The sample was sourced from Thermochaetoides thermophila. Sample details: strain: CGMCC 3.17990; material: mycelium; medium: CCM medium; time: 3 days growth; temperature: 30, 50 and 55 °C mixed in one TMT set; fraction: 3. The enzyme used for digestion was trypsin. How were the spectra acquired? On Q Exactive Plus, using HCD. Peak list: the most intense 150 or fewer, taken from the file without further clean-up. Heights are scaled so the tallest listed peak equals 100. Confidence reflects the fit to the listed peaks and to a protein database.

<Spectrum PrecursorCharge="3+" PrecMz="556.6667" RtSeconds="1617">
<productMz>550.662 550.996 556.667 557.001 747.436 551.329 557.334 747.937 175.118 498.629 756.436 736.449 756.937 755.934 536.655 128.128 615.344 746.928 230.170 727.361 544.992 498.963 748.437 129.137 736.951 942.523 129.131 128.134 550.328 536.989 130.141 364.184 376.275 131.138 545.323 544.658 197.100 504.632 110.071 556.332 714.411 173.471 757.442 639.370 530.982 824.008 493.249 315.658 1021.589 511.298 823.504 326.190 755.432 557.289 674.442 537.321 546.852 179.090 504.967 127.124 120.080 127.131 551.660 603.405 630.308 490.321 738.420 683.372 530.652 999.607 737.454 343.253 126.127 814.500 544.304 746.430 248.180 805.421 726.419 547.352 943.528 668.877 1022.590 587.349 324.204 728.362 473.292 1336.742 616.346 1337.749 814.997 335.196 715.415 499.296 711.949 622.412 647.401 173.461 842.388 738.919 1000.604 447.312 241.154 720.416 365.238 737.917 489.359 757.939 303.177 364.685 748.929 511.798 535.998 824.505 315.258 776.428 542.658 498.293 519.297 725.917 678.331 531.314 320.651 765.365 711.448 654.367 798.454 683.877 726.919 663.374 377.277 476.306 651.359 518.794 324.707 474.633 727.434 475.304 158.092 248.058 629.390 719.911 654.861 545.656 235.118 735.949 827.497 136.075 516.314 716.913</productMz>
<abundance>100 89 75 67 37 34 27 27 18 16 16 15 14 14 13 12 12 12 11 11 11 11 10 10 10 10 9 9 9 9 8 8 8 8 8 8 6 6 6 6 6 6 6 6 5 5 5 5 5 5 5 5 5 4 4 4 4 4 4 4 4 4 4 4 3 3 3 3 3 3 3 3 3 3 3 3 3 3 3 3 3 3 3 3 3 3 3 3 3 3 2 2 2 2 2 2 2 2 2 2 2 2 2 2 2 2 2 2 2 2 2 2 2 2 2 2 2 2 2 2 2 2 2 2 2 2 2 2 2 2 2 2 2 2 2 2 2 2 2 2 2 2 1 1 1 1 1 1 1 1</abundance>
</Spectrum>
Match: [TMT6plex]-LFLAPLDK[TMT6plex]DR, carrying a sodium ion in place of a proton (+21.982 Da) at an undetermined site
Conf.: strong, 90%
Taxon: Chaetomium thermophilum
Fragment matches:
175.12	y1 +R
647.40	y3 +K[TMT6plex]D
324.20	y3(2+)
663.37	y9(2+)
343.25	b1 +[TMT6plex]-L
490.32	b2 +F
603.41	b3 +L
674.44	b4 +A
1021.59	b7 +PLD[Cation:Na]
747.44	b9(2+) +K[TMT6plex]D
158.09	y1-17
629.39	y3-18
654.37	y9-18(2+)
315.26	a1
550.66	precursor-18(3+)
556.67	precursor(3+)
120.08	imm(F)
230.17	tag ion
126.13	reporter
127.12	reporter
127.13	reporter
128.13	reporter
128.13	reporter
129.13	reporter
129.14	reporter
130.14	reporter
131.14	reporter
324.71	y3(2+)+i
551.00	precursor-18(3+)+i
551.33	precursor-18(3+)+2i
551.66	precursor-18(3+)+3i
557.00	precursor(3+)+i
557.33	precursor(3+)+2i
747.94	b9(2+)+i
748.44	b9(2+)+2i
1022.59	b7+i